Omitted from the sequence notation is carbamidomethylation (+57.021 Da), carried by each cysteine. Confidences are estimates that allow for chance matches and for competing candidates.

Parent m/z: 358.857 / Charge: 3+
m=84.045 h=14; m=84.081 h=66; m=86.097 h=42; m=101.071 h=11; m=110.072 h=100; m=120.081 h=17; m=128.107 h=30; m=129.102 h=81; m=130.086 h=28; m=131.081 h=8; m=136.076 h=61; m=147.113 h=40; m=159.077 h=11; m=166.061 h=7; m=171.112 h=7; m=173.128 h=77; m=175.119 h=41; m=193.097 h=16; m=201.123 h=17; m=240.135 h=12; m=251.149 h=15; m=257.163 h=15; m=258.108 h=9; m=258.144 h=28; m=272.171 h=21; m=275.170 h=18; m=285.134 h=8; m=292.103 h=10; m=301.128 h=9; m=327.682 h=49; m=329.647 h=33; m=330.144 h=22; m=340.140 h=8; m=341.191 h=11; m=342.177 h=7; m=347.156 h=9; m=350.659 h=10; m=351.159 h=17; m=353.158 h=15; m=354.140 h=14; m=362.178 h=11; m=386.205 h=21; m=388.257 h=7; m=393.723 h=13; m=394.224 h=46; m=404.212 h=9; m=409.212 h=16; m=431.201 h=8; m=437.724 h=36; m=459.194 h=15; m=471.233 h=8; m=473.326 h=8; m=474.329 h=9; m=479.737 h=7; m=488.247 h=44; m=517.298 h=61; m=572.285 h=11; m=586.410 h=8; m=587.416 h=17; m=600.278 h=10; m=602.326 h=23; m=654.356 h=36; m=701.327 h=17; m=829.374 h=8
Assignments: imm E-H2O 84.05; imm K-NH3 84.08; imm L/I 86.10; imm Q 101.07; imm H 110.07; y1-H2O 129.10; y1-NH3 130.09; int TG-CO 131.08; imm Y 136.08; y1 147.11; int TG 159.08; a2 173.13; b2 201.12; b3-H2O 240.14; int HL 251.15; y2-H2O 257.16; int EQ 258.11; b3 258.14; y2 275.17; int YH 301.13; y5 2+ 327.68; y3-H2O 386.21; y3 404.21; y6 2+ 409.21; y7 2+ 437.72; int GYHL 471.23; y8-NH3 2+ 479.74; y8 2+ 488.25; y4 517.30; y5 654.36
Suggested sequence: VTGYHLEQK
Estimated confidence: 0.99
Modified residues: none; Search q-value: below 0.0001; Taxon: Mus musculus; Observed mass: 1073.549 Da

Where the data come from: The sample was taken from Mus musculus. Proteolysis: trypsin. Instrument: Q Exactive HF, HCD.